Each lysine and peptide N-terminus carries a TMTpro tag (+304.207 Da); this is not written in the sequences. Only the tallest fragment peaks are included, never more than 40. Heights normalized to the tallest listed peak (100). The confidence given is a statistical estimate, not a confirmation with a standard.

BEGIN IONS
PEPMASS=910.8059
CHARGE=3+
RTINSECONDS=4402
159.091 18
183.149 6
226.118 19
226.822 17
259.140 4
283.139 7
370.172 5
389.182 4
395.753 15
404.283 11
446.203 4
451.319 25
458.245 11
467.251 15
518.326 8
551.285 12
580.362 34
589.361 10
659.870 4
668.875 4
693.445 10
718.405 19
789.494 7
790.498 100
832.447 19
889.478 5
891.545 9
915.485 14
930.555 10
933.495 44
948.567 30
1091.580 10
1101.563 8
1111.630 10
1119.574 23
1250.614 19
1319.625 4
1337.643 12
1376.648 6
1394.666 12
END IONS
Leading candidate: VNAENTWMSGPQYGTPIEK, near certain
Modifications: only the fixed ones | Chemical formula: C109[13C]14H190N26[15N]4O37S | Precursor mass error: -0.8 ppm | Matched intensity: 87% | Bond coverage: 17 of 18 | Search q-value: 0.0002 | Protein: Outer membrane protein beta-barrel domain-containing protein (Bd1542, Q6MMT1) | Position in protein: 366-384 | Species: Bdellovibrio bacteriovorus | Residues the ladder does not order: P11-Q12
Ion assignments:
W immonium: 159.09
int PQ: 226.12
int GPQ: 283.14
int SGPQ: 370.17
int PQY: 389.18
y_4++: 395.75
b_1: 404.28
int GPQY: 446.20
y_1: 451.32
b_2: 518.33
y_2: 580.36
b_3: 589.36
y_9-H2O++: 659.87
y_9++: 668.88
y_3: 693.45
b_4: 718.41
y_4: 790.50
b_5: 832.45
y_5: 891.55
b_6-H2O: 915.49
y_6-H2O: 930.56
b_6: 933.50
y_6: 948.57
a_7: 1091.58
b_7-H2O: 1101.56
y_7: 1111.63
b_7: 1119.57
b_8: 1250.61
b_9-H2O: 1319.63
b_9: 1337.64
b_10-H2O: 1376.65
b_10: 1394.67

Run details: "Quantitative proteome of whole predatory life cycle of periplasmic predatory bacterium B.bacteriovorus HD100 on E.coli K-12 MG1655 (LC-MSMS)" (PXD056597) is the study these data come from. Source species: Bdellovibrio bacteriovorus HD100. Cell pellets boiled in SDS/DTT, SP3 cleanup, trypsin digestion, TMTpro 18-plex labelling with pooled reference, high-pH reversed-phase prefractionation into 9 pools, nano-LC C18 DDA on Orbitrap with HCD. Sample details: strain: HD100 and K-12 MG1655; material: cell pellet; genotype: wild type; medium: Ca/HEPES buffer. Proteins were subjected to digestion with trypsin. For these measurements the instrument was Orbitrap Fusion Lumos.